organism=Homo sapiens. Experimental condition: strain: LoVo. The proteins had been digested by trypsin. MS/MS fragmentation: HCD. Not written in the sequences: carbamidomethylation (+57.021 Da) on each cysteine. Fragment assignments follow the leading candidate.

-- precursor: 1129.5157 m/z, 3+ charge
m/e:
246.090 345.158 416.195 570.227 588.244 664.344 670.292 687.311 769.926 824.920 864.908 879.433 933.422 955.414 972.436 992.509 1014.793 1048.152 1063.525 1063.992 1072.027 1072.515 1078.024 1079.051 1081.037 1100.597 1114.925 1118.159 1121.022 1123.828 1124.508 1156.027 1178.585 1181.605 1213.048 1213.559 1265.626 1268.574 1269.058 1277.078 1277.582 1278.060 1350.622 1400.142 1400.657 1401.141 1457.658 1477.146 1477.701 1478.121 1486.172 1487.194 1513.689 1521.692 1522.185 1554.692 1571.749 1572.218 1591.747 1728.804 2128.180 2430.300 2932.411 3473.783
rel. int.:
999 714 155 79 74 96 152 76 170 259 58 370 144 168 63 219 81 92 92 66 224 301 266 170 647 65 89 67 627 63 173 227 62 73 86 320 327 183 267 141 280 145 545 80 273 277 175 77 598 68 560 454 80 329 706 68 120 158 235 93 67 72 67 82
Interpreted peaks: 664.344 (y6+), 879.433 (y8+), 992.509 (y9+), 1178.585 (y10+), 1265.626 (y11+), 1477.701 (y13+), 1591.747 (y14+), 1728.804 (y15+), 864.908 (y15++), 1156.027 (y21++), 1213.048 (y22++), 1277.078 (y23++), 1350.622 (y24++), 1400.142 (y25++), 1457.658 (y26++), 1486.172 (y27++), 1014.793 (y28+++), 246.090 (b2+), 345.158 (b3+), 416.195 (b4+), 588.244 (b6+), 687.311 (b7+), 955.414 (b18++), 1268.574 (y23-NH3++), 570.227 (b6-H2O+), 670.292 (b7-NH3+), 1123.828 (precursor-NH3+++), 1277.582 (y23++ iso1)
What it could be:
#1 MNVAGDVFQNGESATHHNPDSWISQSASFPR (confident)
Calculated monoisotopic mass: 3385.5171 Da
Error: +2.4 ppm
Intensity explained: 49%
Bonds covered: 17 of 30
Source protein: Zinc finger MYM-type protein 2 (ZMYM2, Q9UBW7)
Protein positions: 264-294
Taxon: Homo sapiens
Measured neutral mass: 3385.525 Da
Order not shown by the fragments: M1-N2, G11-H16, P19-D20, S24-Q25, S26-R31